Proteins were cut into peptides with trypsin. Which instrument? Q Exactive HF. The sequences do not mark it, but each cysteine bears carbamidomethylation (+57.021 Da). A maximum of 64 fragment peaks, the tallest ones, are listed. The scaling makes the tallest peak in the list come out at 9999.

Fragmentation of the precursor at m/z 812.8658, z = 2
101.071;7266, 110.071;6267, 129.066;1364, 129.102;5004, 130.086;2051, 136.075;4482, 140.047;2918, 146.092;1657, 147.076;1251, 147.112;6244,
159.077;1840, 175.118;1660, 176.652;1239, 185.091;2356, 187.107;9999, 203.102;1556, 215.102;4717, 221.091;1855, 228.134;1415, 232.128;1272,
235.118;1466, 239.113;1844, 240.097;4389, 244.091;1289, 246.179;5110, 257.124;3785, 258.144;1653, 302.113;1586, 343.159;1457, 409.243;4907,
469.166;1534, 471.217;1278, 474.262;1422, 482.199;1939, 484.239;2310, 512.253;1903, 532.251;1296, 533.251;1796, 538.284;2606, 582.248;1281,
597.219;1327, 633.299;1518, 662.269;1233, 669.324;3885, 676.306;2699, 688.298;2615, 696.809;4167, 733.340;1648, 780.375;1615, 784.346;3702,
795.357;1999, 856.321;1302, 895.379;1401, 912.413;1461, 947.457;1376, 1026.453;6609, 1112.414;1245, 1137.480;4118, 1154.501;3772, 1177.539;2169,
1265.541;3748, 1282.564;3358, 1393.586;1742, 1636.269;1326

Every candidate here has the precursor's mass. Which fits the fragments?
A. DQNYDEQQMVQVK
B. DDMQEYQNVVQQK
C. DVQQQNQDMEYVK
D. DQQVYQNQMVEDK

DVQQQNQDMEYVK, candidate C.

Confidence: confident, 99%
Peaks accounted for: imm Q = 101.071; y1-H2O = 129.102; y1-NH3 = 130.086; imm Y = 136.075; y1 = 147.112; a2 = 187.107; b2 = 215.102; int. VQ = 228.134; int. QD = 244.091; y2 = 246.179; int. QQ = 257.124; b3 = 343.159; y3 = 409.243; b4 = 471.217; y4 = 538.284; b5-NH3 = 582.248; y5 = 669.324; y11-H2O(2+) = 696.809; y6 = 784.346; y7-NH3 = 895.379; y7 = 912.413; y8 = 1026.453; y9-NH3 = 1137.480; y9 = 1154.501; y10-NH3 = 1265.541; y10 = 1282.564; y11-NH3 = 1393.586